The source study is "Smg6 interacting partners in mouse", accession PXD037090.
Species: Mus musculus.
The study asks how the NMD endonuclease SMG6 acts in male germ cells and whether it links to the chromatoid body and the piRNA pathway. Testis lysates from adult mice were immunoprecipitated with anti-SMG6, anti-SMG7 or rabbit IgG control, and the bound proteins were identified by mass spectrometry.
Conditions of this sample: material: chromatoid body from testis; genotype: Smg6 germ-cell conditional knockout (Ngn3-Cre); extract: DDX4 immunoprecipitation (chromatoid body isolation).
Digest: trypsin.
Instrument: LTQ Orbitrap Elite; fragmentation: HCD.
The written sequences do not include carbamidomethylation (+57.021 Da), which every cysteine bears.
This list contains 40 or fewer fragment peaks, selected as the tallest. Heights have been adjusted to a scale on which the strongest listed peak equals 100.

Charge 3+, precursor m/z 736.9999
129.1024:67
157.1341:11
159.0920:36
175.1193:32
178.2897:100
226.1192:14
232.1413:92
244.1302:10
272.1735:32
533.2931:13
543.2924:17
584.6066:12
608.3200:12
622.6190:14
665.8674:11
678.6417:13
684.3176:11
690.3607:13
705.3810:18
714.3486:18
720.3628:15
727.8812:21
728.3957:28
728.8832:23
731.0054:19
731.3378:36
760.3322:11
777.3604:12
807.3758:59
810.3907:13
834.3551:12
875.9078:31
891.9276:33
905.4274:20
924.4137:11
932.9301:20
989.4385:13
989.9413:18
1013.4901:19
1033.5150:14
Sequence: ASWNHGEERGHEEFPVDGR
How sure: fairly high, 90%
Other possibilities: none in contention
Modified residues: none
Elemental formula: C94H133N31O32
Calculated monoisotopic mass: 2207.9733 Da
Matched intensity: 45%
Backbone bonds with an ion: 9 of 18
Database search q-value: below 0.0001
Organism: Mus musculus
Neutral mass: 2207.978 Da
Order taken from the database: A1-S2, G6-E7, E8-E13, P15-D17
Fragment matches:
- Imm-W, 159.0920
- y1, 175.1193
- y2, 232.1413
- y5, 543.2924
- y17(3+), 684.3176
- y6, 690.3607
- y12(2+), 714.3486
- p-H2O(3+), 731.0054
- p-NH3(3+), 731.3378
- b13(2+), 760.3322
- y14(2+), 807.3758
- y15(2+), 875.9078
- y16-NH3(2+), 924.4137
- y16(2+), 932.9301
- b17(2+), 989.4385
- b17(2+)+i, 989.9413